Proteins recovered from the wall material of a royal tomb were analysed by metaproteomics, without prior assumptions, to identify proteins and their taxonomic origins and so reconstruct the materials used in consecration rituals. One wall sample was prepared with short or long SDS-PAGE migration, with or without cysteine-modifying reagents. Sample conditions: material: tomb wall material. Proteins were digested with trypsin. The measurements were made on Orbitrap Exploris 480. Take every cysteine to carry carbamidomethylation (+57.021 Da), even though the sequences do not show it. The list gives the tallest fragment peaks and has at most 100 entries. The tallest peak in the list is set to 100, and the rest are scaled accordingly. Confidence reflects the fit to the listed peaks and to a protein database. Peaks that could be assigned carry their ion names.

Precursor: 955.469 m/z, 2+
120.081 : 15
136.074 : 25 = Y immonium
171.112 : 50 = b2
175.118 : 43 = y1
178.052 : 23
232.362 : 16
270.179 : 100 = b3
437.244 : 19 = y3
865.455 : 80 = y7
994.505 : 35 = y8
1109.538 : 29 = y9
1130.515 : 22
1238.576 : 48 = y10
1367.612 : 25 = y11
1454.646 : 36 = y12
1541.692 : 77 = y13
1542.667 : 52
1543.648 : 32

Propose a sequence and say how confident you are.
#1 GLVVSSEEDEPVTMYVR (0.99)